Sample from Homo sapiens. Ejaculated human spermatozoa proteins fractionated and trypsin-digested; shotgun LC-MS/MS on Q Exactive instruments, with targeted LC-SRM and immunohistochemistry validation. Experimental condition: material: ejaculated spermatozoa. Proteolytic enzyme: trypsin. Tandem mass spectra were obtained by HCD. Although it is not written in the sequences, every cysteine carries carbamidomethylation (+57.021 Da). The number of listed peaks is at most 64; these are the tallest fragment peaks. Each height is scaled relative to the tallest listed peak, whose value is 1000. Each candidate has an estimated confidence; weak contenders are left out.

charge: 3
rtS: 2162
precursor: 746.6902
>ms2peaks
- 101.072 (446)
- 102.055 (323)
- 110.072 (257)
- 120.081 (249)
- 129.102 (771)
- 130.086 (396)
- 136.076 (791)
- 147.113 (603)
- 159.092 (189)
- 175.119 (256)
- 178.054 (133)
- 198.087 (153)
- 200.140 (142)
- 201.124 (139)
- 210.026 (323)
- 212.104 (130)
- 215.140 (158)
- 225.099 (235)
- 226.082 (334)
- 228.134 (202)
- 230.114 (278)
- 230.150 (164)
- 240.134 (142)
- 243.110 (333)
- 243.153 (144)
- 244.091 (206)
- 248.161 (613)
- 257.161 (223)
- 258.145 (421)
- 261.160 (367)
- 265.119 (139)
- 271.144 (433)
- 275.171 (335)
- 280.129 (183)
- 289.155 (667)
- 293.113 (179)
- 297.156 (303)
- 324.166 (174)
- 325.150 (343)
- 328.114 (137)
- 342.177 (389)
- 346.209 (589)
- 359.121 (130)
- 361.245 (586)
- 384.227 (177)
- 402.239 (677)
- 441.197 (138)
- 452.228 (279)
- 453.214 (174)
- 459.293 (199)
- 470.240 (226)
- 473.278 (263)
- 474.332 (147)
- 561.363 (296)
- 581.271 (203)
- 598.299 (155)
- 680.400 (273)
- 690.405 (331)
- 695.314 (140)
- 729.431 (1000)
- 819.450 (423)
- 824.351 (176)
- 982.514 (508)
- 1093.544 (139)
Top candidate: QNVQQNEDATQYEESILTK
Probability: 99%
Alternatives: none close
Mass error: +1.8 ppm; Explained intensity: 57%; Bonds covered: 12 of 18; Protein: Radial spoke head 10 homolog B (RSPH10B, P0C881)
Fragment ions: 101.072 -> a(1), 102.055 -> immonium E, 129.102 -> y(1)-H2O, 130.086 -> y(1)-NH3, 136.076 -> immonium Y, 147.113 -> y(1), 200.140 -> int VQ-CO, 201.124 -> int SI, 212.104 -> int TQ-H2O, 215.140 -> int LT, 225.099 -> b(2)-H2O, 226.082 -> b(2)-NH3, 228.134 -> int VQ, 230.114 -> int TQ, 230.150 -> y(2)-H2O, 243.110 -> b(2), 248.161 -> y(2), 265.119 -> int YE-CO, 293.113 -> int YE, 324.166 -> b(3)-H2O, 325.150 -> b(3)-NH3, 342.177 -> b(3), 359.121 -> int NED, 361.245 -> y(3), 452.228 -> b(4)-H2O, 453.214 -> b(4)-NH3, 470.240 -> b(4), 474.332 -> y(4), 561.363 -> y(5), 581.271 -> b(5)-NH3, 598.299 -> b(5), 690.405 -> y(6), 695.314 -> b(6)-NH3, 819.450 -> y(7), 824.351 -> b(7)-NH3, 982.514 -> y(8), 1093.544 -> y(9)-NH3